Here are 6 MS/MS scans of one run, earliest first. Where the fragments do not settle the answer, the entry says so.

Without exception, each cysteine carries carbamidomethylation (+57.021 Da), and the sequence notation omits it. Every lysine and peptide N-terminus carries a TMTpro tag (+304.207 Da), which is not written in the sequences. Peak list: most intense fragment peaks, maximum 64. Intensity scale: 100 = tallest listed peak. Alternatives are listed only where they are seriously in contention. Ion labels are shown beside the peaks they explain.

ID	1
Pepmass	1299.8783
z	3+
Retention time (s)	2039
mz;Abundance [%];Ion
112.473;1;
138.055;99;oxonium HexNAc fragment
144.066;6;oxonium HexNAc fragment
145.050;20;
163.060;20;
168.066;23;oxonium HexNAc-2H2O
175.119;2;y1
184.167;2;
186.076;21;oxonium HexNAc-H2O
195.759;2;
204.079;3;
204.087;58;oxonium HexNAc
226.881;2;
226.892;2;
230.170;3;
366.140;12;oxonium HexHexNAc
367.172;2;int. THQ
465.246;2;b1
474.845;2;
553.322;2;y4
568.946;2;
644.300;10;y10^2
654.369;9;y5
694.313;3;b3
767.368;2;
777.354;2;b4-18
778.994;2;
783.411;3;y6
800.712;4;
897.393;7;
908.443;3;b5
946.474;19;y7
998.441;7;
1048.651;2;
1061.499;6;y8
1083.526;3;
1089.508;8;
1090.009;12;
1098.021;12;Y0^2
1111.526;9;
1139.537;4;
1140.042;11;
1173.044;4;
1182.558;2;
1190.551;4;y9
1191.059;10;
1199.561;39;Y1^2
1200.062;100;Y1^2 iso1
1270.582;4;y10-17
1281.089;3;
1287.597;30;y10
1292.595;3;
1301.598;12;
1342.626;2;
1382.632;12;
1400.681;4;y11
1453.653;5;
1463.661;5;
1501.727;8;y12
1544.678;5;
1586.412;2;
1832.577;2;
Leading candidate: CN[+1702.5813]DTIPEDYETHQLR [90%]

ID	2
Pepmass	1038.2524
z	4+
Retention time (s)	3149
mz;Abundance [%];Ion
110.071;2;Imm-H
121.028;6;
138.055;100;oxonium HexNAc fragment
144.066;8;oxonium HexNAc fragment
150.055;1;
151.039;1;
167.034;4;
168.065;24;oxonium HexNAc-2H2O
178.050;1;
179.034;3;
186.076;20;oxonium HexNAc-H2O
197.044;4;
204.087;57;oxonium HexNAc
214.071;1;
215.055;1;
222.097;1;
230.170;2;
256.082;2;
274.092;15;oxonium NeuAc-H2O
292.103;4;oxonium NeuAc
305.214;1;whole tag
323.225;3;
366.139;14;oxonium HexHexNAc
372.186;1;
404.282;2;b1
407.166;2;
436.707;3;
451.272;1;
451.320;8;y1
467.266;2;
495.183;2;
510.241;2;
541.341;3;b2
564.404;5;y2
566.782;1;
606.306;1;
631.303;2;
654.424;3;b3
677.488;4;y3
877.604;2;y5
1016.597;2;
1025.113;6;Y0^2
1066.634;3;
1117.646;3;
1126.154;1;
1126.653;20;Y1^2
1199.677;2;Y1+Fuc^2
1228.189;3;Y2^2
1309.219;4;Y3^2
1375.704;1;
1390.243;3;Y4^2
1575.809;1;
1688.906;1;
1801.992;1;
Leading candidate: VHIN[+2100.7615]TTSDSILLK [90%]

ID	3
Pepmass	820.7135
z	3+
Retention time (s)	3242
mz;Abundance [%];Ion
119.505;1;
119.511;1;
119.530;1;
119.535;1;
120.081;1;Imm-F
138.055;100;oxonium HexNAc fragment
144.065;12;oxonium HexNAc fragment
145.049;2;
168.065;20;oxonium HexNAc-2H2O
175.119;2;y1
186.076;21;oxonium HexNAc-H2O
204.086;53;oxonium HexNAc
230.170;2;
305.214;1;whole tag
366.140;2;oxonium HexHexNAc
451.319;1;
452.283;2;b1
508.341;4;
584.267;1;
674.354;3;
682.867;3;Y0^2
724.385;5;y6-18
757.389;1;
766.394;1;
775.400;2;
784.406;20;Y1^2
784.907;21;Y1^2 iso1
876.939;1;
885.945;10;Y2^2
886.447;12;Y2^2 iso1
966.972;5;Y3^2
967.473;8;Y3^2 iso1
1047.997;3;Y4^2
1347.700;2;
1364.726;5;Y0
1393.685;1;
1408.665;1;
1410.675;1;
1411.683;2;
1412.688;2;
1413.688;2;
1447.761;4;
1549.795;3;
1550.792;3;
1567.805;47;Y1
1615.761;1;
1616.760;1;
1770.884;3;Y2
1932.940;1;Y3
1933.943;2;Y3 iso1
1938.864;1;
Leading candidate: FN[+1095.3966]GSVSFFR [90%]

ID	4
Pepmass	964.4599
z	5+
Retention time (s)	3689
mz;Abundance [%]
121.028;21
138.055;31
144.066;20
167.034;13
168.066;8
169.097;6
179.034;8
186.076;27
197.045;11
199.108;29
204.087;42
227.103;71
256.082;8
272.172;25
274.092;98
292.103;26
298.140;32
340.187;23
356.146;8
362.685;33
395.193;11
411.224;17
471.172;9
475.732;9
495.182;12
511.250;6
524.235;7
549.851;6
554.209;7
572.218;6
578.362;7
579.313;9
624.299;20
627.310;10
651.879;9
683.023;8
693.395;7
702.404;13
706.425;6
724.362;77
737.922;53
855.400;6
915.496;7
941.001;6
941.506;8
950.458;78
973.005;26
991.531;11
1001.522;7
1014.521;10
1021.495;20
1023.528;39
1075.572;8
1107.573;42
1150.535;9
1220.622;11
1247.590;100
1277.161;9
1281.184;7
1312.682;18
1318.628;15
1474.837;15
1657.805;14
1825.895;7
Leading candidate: no confident match

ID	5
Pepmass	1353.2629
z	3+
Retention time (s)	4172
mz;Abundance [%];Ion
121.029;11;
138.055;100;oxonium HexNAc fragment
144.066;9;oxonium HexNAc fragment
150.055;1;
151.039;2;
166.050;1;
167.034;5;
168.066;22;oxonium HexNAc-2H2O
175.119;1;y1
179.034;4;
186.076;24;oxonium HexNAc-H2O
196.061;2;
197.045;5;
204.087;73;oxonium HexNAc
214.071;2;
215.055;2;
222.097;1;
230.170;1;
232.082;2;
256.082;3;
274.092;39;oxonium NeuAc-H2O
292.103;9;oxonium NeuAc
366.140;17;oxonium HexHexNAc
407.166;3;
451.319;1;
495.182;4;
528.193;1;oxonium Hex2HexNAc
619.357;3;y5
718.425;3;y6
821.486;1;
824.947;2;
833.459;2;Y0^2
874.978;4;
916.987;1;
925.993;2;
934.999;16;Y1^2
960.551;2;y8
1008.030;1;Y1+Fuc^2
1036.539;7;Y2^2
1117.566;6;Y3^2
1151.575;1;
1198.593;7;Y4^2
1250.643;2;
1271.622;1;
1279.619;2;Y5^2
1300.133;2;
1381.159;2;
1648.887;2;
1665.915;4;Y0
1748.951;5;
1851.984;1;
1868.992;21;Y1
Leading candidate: N[+2391.8569]ASEIEVPFVTR [90%]

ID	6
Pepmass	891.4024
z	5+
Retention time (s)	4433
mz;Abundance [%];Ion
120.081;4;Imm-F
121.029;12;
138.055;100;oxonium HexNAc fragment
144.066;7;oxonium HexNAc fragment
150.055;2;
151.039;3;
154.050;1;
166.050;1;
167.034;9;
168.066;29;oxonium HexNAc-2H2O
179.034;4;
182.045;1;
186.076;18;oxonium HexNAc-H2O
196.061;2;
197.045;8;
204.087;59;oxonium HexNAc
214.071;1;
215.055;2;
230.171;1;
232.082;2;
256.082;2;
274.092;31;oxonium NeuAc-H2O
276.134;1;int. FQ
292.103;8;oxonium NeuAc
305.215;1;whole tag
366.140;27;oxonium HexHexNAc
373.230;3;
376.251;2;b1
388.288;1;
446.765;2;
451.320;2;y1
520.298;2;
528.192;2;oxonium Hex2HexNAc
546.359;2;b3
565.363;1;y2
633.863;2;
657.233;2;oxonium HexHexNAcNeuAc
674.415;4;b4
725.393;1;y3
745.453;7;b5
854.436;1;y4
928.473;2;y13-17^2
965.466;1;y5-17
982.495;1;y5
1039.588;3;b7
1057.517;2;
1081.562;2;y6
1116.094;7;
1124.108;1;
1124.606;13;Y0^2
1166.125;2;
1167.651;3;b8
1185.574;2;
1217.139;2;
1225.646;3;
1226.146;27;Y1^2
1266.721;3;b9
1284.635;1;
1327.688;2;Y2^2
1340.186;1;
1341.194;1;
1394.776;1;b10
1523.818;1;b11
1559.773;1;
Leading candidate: AGLQAFFQVQECN[+2204.7724]K [90%]

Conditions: Sample source (organism): Homo sapiens. Recorded for this sample: material: aortic valve leaflet; extract: guanidine HCl extract, glycopeptide enriched (HILIC-Z); multiplexed groups: control valve, noncalcified and calcified regions of diseased valve, pooled reference. The enzyme used for digestion was trypsin. Mass spectrometer: Orbitrap Ascend. Fragmentation method: HCD.